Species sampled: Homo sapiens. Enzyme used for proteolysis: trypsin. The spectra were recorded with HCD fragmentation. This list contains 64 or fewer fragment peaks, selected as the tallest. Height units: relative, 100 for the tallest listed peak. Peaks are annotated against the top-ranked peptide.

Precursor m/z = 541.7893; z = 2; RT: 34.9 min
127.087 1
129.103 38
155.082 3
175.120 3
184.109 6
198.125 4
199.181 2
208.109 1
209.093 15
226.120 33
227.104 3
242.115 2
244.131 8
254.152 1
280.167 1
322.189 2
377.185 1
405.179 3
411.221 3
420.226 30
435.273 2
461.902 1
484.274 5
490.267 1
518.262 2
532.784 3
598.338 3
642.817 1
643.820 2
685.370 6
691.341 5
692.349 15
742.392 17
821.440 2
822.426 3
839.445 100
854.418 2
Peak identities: int(PG-CO) = 127.09, int(PG) = 155.08, y1 = 175.12, b2-H2O = 226.12, b2-NH3 = 227.10, int(PGS) = 242.12, b2 = 244.13, y2 = 322.19, int(PGSY) = 405.18, y7-H2O++ = 411.22, y7++ = 420.23, y3 = 435.27, y8++ = 484.27, int(PGSYI) = 518.26, precursor-H2O++ = 532.78, y4 = 598.34, y5 = 685.37, y6 = 742.39, y7-H2O = 821.44, y7-NH3 = 822.43, y7 = 839.45
Candidate: DKPGSYIFR
Confidence in the match: 99%
Modified residues: none
Formula: C50H75N13O14
Calculated mass: 1081.5556 Da
Precursor error: +7.8 ppm
Share of listed intensity explained: 71%
Species: Homo sapiens
Neutral mass: 1081.564 Da
Order not fixed by the main ion series: none